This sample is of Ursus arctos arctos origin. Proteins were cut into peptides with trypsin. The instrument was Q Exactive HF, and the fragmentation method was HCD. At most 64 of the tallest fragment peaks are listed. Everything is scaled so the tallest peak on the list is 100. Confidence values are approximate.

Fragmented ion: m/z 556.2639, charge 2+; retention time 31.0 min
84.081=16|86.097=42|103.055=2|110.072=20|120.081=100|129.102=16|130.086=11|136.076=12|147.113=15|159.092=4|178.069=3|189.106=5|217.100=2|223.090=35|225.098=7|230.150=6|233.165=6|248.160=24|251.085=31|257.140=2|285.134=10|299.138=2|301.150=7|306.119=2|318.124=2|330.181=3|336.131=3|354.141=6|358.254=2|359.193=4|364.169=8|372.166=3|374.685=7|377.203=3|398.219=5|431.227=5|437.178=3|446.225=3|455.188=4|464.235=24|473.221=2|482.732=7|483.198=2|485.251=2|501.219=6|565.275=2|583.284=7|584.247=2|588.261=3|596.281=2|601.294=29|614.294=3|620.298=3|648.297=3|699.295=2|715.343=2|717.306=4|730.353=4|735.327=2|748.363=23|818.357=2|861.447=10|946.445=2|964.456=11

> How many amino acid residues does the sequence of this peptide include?
Length: 9 residues.

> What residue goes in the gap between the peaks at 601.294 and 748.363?
Gap 147.069: phenylalanine (F), residue mass 147.068.

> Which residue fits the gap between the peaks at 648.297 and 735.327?
The gap is 87.030, which matches serine (S), residue mass 87.032.

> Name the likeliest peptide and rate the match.
FCLFHSETK
How sure: 0.99

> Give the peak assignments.
m/z 120.081: imm(F)
m/z 86.097: imm(L/I)
m/z 223.090: a2
m/z 251.085: b2
m/z 601.294: y5
m/z 248.160: y2
m/z 464.235: y4
m/z 748.363: y6
m/z 110.072: imm(H)
m/z 129.102: y1-H2O
m/z 84.081: imm(K-NH3)
m/z 147.113: y1
m/z 130.086: y1-NH3
m/z 964.456: y8
m/z 861.447: y7
m/z 285.134: int. FH
m/z 364.169: b3
m/z 374.685: y6++
m/z 583.284: y5-H2O
m/z 301.150: y5++
m/z 225.098: int. HS
m/z 482.732: y8++
m/z 354.141: int. HSE
m/z 230.150: y2-H2O
m/z 431.227: y7++
m/z 398.219: int. LFH
m/z 189.106: int. CL-CO
m/z 359.193: y3-H2O
m/z 455.188: int. HSET
m/z 730.353: y6-H2O
m/z 446.225: y4-H2O
m/z 620.298: a5
m/z 377.203: y3
m/z 372.166: int. FHS
m/z 336.131: int. HSE-H2O
m/z 648.297: b5
m/z 257.140: int. FH-CO
m/z 217.100: int. CL
m/z 735.327: b6
m/z 946.445: y8-H2O
m/z 485.251: int. LFHS

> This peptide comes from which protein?
Serotransferrin (TF, A0A452RUE7, Ursus americanus), residues 649 to 657 (not unique: other genes encoding it, 2).

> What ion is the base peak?
The signal at m/z 120.081 corresponds to imm(F), namely the immonium ion of phenylalanine.